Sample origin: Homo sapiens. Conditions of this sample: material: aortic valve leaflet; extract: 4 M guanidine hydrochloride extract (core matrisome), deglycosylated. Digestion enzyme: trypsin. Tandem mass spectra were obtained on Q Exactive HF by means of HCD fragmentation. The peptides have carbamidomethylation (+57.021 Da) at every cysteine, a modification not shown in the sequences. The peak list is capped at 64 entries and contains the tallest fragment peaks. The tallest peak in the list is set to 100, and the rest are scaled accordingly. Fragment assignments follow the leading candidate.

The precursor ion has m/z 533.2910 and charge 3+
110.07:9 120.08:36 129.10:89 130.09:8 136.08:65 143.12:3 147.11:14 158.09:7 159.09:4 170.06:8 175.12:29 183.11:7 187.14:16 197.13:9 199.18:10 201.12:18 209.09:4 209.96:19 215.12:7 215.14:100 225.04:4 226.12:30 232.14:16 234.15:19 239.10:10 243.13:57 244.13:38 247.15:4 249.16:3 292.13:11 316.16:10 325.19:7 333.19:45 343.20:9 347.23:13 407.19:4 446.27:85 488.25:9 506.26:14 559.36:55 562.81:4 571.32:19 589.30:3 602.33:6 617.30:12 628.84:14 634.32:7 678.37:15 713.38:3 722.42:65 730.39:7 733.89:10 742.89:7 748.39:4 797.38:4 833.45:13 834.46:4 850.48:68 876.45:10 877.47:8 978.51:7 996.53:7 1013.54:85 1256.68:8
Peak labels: 136.08 [immonium Y] | 158.09 [y1-17] | 175.12 [y1] | 215.12 [y2-17] | 215.14 [a2] | 232.14 [y2] | 243.13 [b2] | 244.13 [internal N[Deamidated]K] | 292.13 [internal YQ] | 316.16 [y3-17] | 333.19 [y3] | 343.20 [internal VN[Deamidated]K] | 407.19 [internal N[Deamidated]KY] | 446.27 [y4] | 506.26 [internal VN[Deamidated]KY] | 559.36 [y5] | 562.81 [y9-17^2+] | 571.32 [y9^2+] | 628.84 [y10^2+] | 678.37 [y11^2+] | 722.42 [y6] | 733.89 [y12-18^2+] | 742.89 [y12^2+] | 748.39 [b6] | 833.45 [y7-17] | 850.48 [y7] | 876.45 [b7] | 1013.54 [y8]
Possible sequences:
* LEVN[Deamidated]KYQYLLTGR (very high)
Mods: deamidation on N4 | Calculated mass: 1596.8512 Da | Error: +0.0 ppm | Share of listed intensity explained: 67% | Bonds covered: 12 of 12 | Neutral mass: 1596.851 Da